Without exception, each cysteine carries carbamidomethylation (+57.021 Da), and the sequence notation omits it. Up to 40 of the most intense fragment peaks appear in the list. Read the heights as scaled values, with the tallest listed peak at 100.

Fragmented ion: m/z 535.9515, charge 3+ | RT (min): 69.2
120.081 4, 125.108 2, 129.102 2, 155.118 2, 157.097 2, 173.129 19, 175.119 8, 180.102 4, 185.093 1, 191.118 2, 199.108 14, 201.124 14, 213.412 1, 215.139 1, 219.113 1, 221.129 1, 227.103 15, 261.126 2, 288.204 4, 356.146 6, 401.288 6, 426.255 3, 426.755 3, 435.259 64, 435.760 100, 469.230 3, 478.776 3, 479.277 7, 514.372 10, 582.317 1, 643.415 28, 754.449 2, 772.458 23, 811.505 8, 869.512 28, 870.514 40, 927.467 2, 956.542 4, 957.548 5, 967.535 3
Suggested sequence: AFITFVSDNSVLHR (0.60) / AEERYRVDADLLR (0.05) / something unlisted (0.35)
The evidence is split between these peptides.
Matched peaks, assuming the first:
120.081 4 F immonium, 125.108 2 n/a, 129.102 2 n/a, 155.118 2 n/a, 157.097 2 n/a, 173.129 19 n/a, 175.119 8 y1+, 180.102 4 n/a, 185.093 1 n/a, 191.118 2 a2+, 199.108 14 n/a, 201.124 14 n/a, 213.412 1 n/a, 215.139 1 n/a, 219.113 1 b2+, 221.129 1 n/a, 227.103 15 n/a, 261.126 2 n/a, 288.204 4 n/a, 356.146 6 n/a, 401.288 6 n/a, 426.255 3 n/a, 426.755 3 n/a, 435.259 64 n/a, 435.760 100 n/a, 469.230 3 n/a, 478.776 3 n/a, 479.277 7 n/a, 514.372 10 n/a, 582.317 1 n/a, 643.415 28 n/a, 754.449 2 n/a, 772.458 23 n/a, 811.505 8 n/a, 869.512 28 n/a, 870.514 40 n/a, 927.467 2 y8+, 956.542 4 n/a, 957.548 5 n/a, 967.535 3 n/a
Further peaks fit a co-eluting peptide: LSPEELLLR, 2+, precursor 535.32. Ions: b2+ 201.12, y2+ 288.20, y3+ 401.29, y4+ 514.37, y5+ 643.42, y6+ 772.46, y7+ 869.51, y8+ 956.54

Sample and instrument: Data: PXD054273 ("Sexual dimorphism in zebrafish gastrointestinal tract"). The biological material was derived from Danio rerio. The digest was prepared with trypsin. Which instrument and fragmentation? Q Exactive HF and HCD.